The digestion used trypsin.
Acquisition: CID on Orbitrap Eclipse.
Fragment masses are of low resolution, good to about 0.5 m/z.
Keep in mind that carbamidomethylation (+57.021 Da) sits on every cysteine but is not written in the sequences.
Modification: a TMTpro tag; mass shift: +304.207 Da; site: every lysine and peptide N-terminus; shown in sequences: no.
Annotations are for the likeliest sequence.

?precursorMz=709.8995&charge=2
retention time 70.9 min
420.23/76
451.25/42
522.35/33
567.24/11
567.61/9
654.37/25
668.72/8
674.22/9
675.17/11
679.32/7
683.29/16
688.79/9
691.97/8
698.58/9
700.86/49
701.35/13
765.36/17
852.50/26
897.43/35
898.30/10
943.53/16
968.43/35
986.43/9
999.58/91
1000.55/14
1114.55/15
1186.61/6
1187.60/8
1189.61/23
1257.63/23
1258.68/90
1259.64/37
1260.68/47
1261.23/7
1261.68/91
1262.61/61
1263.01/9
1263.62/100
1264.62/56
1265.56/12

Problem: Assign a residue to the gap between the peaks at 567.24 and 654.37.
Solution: The interval measures 87.13 and matches serine (S), residue mass 87.03.

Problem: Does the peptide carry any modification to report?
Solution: No reportable modification.

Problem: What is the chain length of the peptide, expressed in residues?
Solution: The peptide has 7 residues.

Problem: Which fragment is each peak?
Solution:
* 420.23 = b1
* 451.25 = y1
* 522.35 = y2
* 567.24 = b2
* 654.37 = b3
* 700.86 = precursor-18^2
* 765.36 = y4
* 852.50 = y5
* 897.43 = b5
* 898.30 = b5 isotope
* 968.43 = b6
* 999.58 = y6
* 1000.55 = y6 isotope

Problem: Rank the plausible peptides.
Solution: DFSGWAK
Confidence: very strong
Other possibilities: nothing close

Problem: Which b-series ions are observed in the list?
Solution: b1, b2, b3, b5 and b6.

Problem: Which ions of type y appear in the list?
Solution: y1, y2, y4, y5 and y6.

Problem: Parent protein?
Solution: tRNA pseudouridine synthase A (truA, A0A291QDZ6), residues 22 to 28.

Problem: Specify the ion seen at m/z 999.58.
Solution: At m/z 999.58 the ion is y6, which denotes the last 6 residues (FSGWAK), charge 1+.